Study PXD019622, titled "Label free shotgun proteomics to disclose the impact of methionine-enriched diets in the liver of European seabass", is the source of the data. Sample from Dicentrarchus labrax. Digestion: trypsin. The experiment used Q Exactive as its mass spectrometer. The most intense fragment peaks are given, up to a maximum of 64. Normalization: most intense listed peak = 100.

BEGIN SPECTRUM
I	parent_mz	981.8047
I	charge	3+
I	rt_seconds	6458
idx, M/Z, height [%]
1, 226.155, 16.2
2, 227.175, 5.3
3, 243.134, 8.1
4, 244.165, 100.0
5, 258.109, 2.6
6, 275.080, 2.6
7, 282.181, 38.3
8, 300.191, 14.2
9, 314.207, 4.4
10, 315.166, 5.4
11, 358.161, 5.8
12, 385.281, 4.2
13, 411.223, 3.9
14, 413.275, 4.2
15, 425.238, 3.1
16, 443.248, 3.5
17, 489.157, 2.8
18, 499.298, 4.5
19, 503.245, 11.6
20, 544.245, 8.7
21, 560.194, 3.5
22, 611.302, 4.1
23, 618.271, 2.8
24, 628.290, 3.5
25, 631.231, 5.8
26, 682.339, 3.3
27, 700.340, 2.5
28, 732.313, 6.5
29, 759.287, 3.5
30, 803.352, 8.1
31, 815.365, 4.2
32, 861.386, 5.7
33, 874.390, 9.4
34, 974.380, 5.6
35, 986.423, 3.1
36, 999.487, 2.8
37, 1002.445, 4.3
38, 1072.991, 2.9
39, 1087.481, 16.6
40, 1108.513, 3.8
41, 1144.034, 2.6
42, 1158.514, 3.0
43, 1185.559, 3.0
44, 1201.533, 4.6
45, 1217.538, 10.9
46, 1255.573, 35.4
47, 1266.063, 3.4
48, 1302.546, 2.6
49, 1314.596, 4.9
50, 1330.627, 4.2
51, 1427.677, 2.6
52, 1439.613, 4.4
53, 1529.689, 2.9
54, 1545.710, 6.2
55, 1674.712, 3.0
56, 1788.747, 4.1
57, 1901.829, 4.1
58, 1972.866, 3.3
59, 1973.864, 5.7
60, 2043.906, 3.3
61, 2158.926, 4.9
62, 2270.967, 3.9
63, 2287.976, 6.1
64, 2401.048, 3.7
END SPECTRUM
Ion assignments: 244.165 (y2 +PK), 503.245 (y5 +SGD), 618.271 (y6 +D), 732.313 (y7 +N), 803.352 (y8 +A), 874.390 (y9 +A), 1002.445 (y10 +Q), 1217.538 (y12 +SQ), 1330.627 (y13 +I), 1545.710 (y15 +SQ), 1072.991 (y20++), 1108.513 (y21++ +A), 1144.034 (y22++ +A), 1266.063 (y24++ +ED), 300.191 (b3 +VSI), 413.275 (b4 +L), 226.155 (y2-H2O), 282.181 (b3-H2O), 385.281 (a4), 227.175 (int. IL), 243.134 (int. LE), 258.109 (int. DAA), 314.207 (int. SIL), 358.161 (int. LED), 443.248 (int. SILE)
Sequences that fit:
1. VSILEDAALDSFHSQISQQAANDSGDPK - almost certain
PTMs: none; Chemical formula: C124H195N35O48; Theoretical neutral mass: 2942.3894 Da; Intensity explained: 59%; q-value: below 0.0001; Neutral mass: 2942.392 Da; Stretches of unproven order: V1-I3, E5-D6, L9-H13, S14-Q15, S17-Q18, S24-D26, P27-K28
Probably co-isolated: ADGC(+57.02)TVESYSSFC(+57.02)GGLPAPEC(+57.02)SDNPLR, charge 3, m/z 982.75; its peaks: 499.298 (y4), 861.386 (y7), 1087.481 (y9), 1158.514 (y10), 1255.573 (y11)